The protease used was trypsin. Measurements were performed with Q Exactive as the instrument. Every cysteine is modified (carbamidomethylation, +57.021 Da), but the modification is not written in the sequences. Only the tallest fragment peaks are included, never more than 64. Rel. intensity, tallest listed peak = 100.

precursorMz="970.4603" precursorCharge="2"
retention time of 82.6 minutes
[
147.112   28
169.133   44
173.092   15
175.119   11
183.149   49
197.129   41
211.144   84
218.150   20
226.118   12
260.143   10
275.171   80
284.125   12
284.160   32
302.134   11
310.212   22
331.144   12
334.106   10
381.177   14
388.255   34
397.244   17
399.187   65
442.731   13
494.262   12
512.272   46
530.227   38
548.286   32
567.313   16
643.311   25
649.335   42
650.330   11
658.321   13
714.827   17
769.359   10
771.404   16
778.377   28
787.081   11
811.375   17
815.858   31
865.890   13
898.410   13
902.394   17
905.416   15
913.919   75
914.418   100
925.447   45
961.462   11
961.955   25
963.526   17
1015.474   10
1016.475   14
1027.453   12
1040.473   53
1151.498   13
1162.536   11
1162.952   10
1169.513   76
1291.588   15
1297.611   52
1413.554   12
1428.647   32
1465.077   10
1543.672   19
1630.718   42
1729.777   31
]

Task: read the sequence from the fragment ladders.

The uncharged mass of the precursor at m/z 970.4603 (2+) is 1938.906 Da.

y fragments, read from the C-terminus, starting with one water and one proton (19.018):
y1 147.112: +128.094 = K
y2 218.150: +71.038 = A
y3 275.171: +57.021 = G
y4 388.255: +113.084 = L/I
y5 548.286: +160.031 = C(+57.02)
y6 649.335: +101.049 = T
y7 778.377: +129.042 = E
y8 925.447: +147.070 = F
y9 1040.473: +115.026 = D
y10 1169.513: +129.040 = E
y11 1297.611: +128.098 = K
y12 1428.647: +131.036 = M
y13 1543.672: +115.025 = D
y14 1630.718: +87.046 = S
y15 1729.777: +99.059 = V
Between the last y ion and the whole peptide (MH+): 210.14 = tentatively L/I + P, order unknown

Take a proton (1.007) as the start and read the b series from the N-terminus:
b2 211.144: +210.137 = tentatively L/I + P, order unknown
b3 310.212: +99.068 = V
b4 397.244: +87.032 = S
b5 512.272: +115.028 = D
b6 643.311: +131.039 = M
b7 771.404: +128.093 = K
b9 1015.474: +244.070 = tentatively D + E, or M(+15.99) + P, order unknown
b10 1162.536: +147.062 = F
b11 1291.588: +129.052 = E

Putting the steps together: {210.137}VSDMKEDFETCLGAK. This is not a full sequence. L stands for leucine or isoleucine, which have the same mass.

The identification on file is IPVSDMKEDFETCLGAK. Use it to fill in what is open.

210.137 = IP (calculated 210.137)
The peptide's calculated mass is 1938.907 Da.

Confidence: 99%
Interpreted peaks: y_1 at 147.112, int(PV-CO) at 169.133, a_2 at 183.149, int(PV) at 197.129, b_2 at 211.144, y_2 at 218.150, int(MK) at 260.143, y_3 at 275.171, int(VSD-H2O) at 284.125, int(PVS) at 284.160, int(VSD) at 302.134, b_3 at 310.212, int(CLG) at 331.144, int(SDM) at 334.106, y_4 at 388.255, b_4 at 397.244, int(PVSD) at 399.187, b_5-H2O at 494.262, b_5 at 512.272, int(PVSDM) at 530.227, y_5 at 548.286, b_6 at 643.311, y_6 at 649.335, int(PVSDMK) at 658.321, y_12^2 at 714.827, b_7 at 771.404, y_7 at 778.377, y_14^2 at 815.858, y_16^2 at 913.919, y_16^2 M+1 at 914.418, y_8 at 925.447, parent-H2O^2 at 961.462, parent-NH3^2 at 961.955, b_9 at 1015.474, y_9 at 1040.473, y_10-H2O at 1151.498, b_10 at 1162.536, y_10 at 1169.513, b_11 at 1291.588, y_11 at 1297.611, y_12 at 1428.647, y_13 at 1543.672, y_14 at 1630.718, y_15 at 1729.777